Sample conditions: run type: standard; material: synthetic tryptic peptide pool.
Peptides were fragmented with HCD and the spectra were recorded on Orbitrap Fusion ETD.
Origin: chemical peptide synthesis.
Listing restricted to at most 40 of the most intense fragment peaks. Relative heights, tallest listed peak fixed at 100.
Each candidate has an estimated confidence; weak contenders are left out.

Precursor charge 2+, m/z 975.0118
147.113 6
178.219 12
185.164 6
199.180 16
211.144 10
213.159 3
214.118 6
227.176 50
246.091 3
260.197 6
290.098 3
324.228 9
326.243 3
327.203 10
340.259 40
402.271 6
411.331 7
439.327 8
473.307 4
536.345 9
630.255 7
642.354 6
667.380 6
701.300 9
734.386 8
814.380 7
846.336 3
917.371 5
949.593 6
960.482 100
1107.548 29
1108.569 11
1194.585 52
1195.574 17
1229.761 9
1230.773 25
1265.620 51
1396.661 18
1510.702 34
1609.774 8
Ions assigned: 147.11: y1, 185.16: internal LV-CO, 199.18: a2, 213.16: internal LV, 214.12: internal VN, 227.18: b2, 246.09: internal NM, 260.20: y2, 326.24: internal ILV, 327.20: internal LVN, 340.26: b3, 402.27: y4, 411.33: a4, 439.33: b4, 473.31: y5, 536.35: b5-NH3, 630.26: internal PEC[Carbamidomethyl]TAA, 667.38: b6-NH3, 734.39: y7, 960.48: y9, 1107.55: y10, 1108.57: y10 13C, 1194.59: y11, 1195.57: y11 13C, 1265.62: y12, 1396.66: y13, 1510.70: y14, 1609.77: y15
Top candidate: LILVNMASFPEC[Carbamidomethyl]TAAAIK
Assignment confidence: 90%
Calculated monoisotopic mass: 1948.0162 Da | Explained intensity: 83% | Bonds covered: 13 of 17 | Measured neutral mass: 1948.009 Da | Peptide ends: one end was not made by the enzyme | Residues the ladder does not order: P10-E11, C12-T13